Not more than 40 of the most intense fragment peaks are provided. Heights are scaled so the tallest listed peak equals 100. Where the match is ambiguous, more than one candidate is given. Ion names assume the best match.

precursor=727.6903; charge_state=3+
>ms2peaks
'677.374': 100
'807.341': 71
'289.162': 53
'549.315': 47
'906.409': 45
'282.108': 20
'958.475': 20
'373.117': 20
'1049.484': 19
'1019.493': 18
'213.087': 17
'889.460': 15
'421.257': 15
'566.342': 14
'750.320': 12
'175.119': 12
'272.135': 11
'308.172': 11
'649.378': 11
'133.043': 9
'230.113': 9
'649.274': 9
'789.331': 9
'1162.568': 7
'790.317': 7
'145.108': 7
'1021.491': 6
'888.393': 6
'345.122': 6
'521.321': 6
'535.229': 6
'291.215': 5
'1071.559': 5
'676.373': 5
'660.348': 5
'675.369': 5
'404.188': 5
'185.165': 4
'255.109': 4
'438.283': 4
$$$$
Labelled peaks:
175.12  y1
289.16  y2
404.19  y3
535.23  y4
649.27  y5
750.32  y6
807.34  y7
906.41  y8
1019.49  y9
308.17  b1
421.26  b2
549.32  b3
677.37  b4
889.46  b6
1049.48  b7
1162.57  b8
272.14  y2-NH3
789.33  y7-H2O
790.32  y7-NH3
888.39  y8-H2O
660.35  b4-NH3
521.32  a3
649.38  a4
1021.49  a7
213.09  internal-PD
373.12  internal-PDC[+57.0215]
133.04  C(cam) immonium
145.11  cleaved tag
Top hit: [+144.1021]-YLQQPDC[+57.0215]LLVGTNMDNR
Assignment confidence: 99%
Modified residues: an iTRAQ 4-plex tag on the N-terminus and carbamidomethylation on C7
Calculated monoisotopic mass: 2180.0476 Da
Share of listed intensity explained: 84%
Bonds covered: 15 of 16
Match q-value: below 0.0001
Source protein: Glycerol-3-phosphate phosphatase (Pgp, Q8CHP8)
Position in protein: 187-203
Neutral mass: 2180.049 Da

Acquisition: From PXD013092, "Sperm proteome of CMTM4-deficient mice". The sample was sourced from Mus musculus. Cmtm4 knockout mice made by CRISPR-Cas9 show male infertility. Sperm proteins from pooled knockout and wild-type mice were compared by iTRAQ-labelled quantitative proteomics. Sample conditions: material: sperm; itraq mix: Cmtm4 knockout and wild type. Protease: trypsin. Instrument of acquisition: Q Exactive.